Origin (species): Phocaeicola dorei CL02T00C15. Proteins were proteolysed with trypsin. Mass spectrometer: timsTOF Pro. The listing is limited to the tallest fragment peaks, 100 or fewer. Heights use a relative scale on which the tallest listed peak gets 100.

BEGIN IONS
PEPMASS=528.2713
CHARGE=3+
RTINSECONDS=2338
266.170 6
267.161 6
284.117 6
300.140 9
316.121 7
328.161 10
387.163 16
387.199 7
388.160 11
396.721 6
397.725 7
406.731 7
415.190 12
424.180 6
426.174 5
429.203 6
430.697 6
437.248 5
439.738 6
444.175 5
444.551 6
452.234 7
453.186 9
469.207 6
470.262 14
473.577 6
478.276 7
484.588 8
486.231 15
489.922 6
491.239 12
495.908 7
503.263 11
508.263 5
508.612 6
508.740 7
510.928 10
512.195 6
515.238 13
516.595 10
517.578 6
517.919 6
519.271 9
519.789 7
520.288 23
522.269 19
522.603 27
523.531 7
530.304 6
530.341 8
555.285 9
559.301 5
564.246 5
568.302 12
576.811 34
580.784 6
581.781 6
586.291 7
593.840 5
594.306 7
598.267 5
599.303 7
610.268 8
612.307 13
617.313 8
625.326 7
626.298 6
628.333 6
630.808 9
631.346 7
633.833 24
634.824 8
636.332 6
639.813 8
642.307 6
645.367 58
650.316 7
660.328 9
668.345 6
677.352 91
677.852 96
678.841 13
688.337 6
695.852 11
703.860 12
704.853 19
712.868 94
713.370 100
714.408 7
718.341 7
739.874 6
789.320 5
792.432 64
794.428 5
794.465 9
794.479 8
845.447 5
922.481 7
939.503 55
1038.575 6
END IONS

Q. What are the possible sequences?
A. GTASNNVFFDINKR
Probability correct: 0.99

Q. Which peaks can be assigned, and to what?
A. {"328.161": "internal NNV", "387.163": "internal ASNN", "396.721": "y6^2", "415.190": "internal SNNV", "470.262": "y7^2", "519.789": "y8^2", "522.269": "parent-H2O^3", "522.603": "parent-H2O^3 M+1", "530.341": "y4", "568.302": "y9-NH3^2", "576.811": "y9^2", "625.326": "y10-NH3^2", "626.298": "b7-H2O", "628.333": "y5-NH3", "633.833": "y10^2", "645.367": "y5", "668.345": "y11-H2O^2", "677.352": "y11^2", "677.852": "y11^2 M+1", "703.860": "y12-H2O^2", "704.853": "b13^2", "712.868": "y12^2", "713.370": "y12^2 M+1", "792.432": "y6", "922.481": "y7-NH3", "939.503": "y7", "1038.575": "y8"}

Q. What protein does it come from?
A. YncE family protein (KSU80_04200, A0AB35C4J6), residues 82 to 95 (not unique: other genes encoding it, 5).